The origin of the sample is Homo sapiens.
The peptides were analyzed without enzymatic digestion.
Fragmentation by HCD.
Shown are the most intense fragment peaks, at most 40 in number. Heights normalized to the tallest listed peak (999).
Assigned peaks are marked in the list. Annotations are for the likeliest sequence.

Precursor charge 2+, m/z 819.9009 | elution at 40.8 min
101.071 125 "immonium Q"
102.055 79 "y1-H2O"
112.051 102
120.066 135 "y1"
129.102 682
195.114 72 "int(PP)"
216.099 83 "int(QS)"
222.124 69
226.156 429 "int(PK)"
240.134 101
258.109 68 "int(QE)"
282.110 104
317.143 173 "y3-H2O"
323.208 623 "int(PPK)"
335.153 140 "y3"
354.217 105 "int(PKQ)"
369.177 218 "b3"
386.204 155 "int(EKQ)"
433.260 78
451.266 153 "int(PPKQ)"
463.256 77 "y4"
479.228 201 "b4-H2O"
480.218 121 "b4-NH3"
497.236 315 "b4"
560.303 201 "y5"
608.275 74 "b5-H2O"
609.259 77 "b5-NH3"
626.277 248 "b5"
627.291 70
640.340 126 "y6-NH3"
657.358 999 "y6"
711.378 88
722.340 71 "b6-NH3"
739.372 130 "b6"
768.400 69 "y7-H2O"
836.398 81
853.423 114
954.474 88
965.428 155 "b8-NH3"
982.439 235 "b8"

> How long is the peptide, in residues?
Residue count: 14.

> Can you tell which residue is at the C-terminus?
Threonine, i.e. T.

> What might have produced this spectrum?
1. [Gln->pyro-Glu]-QEKQELNEPPKQST | firm

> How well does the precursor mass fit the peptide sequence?
We calculate m/z 819.9021, so the error is -1.5 ppm.

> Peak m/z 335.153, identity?
m/z 335.153 represents y3, namely the last 3 residues (QST), charge 1+.

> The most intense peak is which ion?
The ion y6 gives the peak at m/z 657.358; it corresponds to the last 6 residues (PPKQST), charge 1+.